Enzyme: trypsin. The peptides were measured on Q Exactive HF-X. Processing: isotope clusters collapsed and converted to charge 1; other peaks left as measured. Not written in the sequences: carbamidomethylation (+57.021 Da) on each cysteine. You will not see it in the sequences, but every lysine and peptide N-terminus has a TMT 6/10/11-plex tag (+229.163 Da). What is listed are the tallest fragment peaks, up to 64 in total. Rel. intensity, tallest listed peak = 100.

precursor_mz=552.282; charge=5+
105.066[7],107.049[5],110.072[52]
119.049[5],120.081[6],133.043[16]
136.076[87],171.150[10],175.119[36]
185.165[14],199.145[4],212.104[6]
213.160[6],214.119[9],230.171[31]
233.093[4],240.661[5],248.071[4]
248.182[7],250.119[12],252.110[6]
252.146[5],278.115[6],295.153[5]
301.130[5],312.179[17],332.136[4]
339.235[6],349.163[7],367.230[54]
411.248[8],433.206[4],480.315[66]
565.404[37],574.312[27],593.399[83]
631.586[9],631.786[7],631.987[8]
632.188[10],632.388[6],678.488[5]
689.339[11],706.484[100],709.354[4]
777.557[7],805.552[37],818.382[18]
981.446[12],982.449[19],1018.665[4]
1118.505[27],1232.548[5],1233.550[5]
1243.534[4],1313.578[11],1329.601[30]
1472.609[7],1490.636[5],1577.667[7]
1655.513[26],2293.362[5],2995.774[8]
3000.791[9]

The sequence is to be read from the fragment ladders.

Precursor neutral mass is 2756.374 Da (m/z 552.282, charge state 5+).

For the y series, read from the C-terminus and start from water plus a proton (19.018):
y1 175.119: +156.101 = R
y2 312.179: +137.060 = H
y3 411.248: +99.069 = V
y4 574.312: +163.064 = Y
y5 689.339: +115.027 = D
y6 818.382: +129.043 = E
y7 981.446: +163.064 = Y
y8 1118.505: +137.059 = H
y9 1232.548: +114.043 = N
y10 1329.601: +97.053 = P
MH+ minus the last y ion: 1427.78 = a gap that this step does not resolve

b ladder (N-terminus first), start = proton (1.007):
b1 367.230: +366.223 = H with the terminal +229.16
b2 480.315: +113.085 = L/I
b3 593.399: +113.084 = L/I
b4 706.484: +113.085 = L/I
b5 805.552: +99.068 = V
b7 1018.665: +213.113 = possibly G + R, or N + V

Between the cleavages of b 1018.665 and y 1329.601, by the precursor mass: 410.12 = a gap that this step does not resolve

Combined: HLLLV<gap 213.113><gap 410.12>PNHYEDYVHR. These steps give only the mass of each gap. Each L may be isoleucine.

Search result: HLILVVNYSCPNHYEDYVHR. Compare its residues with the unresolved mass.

VN weighs 213.111, for the gap of 213.113.
YSC[Carbamidomethyl] weighs 410.126, for the gap of 410.12.
Whole peptide: calculated 2756.370 Da, measured 2756.374.

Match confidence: secure
Peak labels: 175.119 = y1+, 312.179 = y2+, 411.248 = y3+, 574.312 = y4+, 689.339 = y5+, 818.382 = y6+, 981.446 = y7+, 1118.505 = y8+, 1232.548 = y9+, 1329.601 = y10+, 367.230 = b1+, 480.315 = b2+, 240.661 = b2++, 593.399 = b3+, 706.484 = b4+, 805.552 = b5+, 1018.665 = b7+, 295.153 = y2-NH3+, 1472.609 = y11-NH3+, 339.235 = a1+, 565.404 = a3+, 678.488 = a4+, 777.557 = a5+, 171.150 = internal-VV-CO, 185.165 = internal-LV-CO, 199.145 = internal-VV, 212.104 = internal-PN, 213.160 = internal-LV, 214.119 = internal-VN, 248.071 = internal-SC, 250.119 = internal-NY-CO, 252.110 = internal-NH, 278.115 = internal-NY, 301.130 = internal-HY, 349.163 = internal-PNH, 110.072 = immonium H, 133.043 = immonium C(cam), 136.076 = immonium Y, 230.171 = whole tag, 1233.550 = y9+ isotope